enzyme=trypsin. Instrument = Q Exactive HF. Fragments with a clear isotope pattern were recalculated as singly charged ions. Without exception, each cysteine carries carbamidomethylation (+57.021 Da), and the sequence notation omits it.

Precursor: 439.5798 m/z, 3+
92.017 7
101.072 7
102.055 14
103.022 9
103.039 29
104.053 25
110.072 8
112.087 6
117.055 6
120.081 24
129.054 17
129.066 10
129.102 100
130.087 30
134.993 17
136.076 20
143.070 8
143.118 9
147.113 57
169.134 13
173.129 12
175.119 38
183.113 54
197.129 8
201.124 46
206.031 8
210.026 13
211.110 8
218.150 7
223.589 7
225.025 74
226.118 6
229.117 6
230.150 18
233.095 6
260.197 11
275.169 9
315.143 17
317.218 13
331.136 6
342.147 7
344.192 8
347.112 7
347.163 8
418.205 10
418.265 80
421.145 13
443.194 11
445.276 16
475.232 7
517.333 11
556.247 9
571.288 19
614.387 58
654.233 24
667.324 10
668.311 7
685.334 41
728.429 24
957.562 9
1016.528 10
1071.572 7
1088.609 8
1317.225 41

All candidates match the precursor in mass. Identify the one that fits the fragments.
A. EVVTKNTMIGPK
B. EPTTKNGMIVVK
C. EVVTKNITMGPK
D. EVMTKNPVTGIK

Answer: D (EVMTKNPVTGIK).

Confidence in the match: very strong, 99%
Ions assigned: 129.10 [y1-H2O], 418.27 [y4], 614.39 [y6], 147.11 [y1], 201.12 [a2], 685.33 [b6-H2O], 130.09 [y1-NH3], 104.05 [immonium M], 728.43 [y7], 571.29 [b5-H2O], 102.06 [a1], 317.22 [y3], 517.33 [y5], 260.20 [y2], 443.19 [b4-H2O], 957.56 [y9], 344.19 [int. TKN], 211.11 [b2-H2O], 1088.61 [y10], 475.23 [int. MTKN], 1071.57 [y10-NH3], 342.15 [b3-H2O], 229.12 [b2]